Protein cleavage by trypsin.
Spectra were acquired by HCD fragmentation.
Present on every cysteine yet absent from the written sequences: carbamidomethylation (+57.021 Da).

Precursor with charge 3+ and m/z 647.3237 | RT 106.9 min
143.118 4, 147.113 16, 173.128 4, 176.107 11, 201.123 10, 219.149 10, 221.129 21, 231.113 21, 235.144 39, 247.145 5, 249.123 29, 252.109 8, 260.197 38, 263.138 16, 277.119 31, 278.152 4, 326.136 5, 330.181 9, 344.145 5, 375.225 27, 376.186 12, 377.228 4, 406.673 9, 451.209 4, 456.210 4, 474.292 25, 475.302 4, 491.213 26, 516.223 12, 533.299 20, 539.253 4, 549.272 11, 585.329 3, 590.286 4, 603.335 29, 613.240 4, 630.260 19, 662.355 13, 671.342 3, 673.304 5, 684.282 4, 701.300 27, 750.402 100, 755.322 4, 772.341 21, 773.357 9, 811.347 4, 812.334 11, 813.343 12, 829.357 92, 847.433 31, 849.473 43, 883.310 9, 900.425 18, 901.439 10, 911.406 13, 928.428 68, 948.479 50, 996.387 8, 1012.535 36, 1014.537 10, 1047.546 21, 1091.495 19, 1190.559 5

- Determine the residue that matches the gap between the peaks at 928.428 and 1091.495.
  Peak-to-peak difference 163.067; matches tyrosine (Y), residue mass 163.063.

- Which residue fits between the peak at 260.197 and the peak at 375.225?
  A gap of 115.028 fits aspartate (D), residue mass 115.027.

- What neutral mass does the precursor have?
  1938.949 Da, found by subtracting 1.00728 from the m/z and multiplying the difference by 3.

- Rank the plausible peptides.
  NTYHNAAGVYVFEVDLK
Est. probability: 0.99
Other contenders: n/a

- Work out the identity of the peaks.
  147.113 → y1
260.197 → y2
375.225 → y3
474.292 → y4
603.335 → y5
750.402 → y6
849.473 → y7
1012.535 → y8
516.223 → b4
630.260 → b5
701.300 → b6
772.341 → b7
829.357 → b8
928.428 → b9
1091.495 → b10
1190.559 → b11
585.329 → y5-H2O
613.240 → b5-NH3
811.347 → b8-H2O
812.334 → b8-NH3
406.673 → b8-NH3 2+
911.406 → b9-NH3
673.304 → a6
219.149 → VF-CO internal
235.144 → VY-CO internal
247.145 → VF internal
249.123 → FE-CO internal
252.109 → HN internal
263.138 → VY internal
277.119 → FE internal
326.136 → EVD-H2O internal
344.145 → EVD internal
376.186 → VFE internal
491.213 → FEVD internal
539.253 → YVFE internal

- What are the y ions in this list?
  y1, y2, y3, y4, y5, y6, y7 and y8.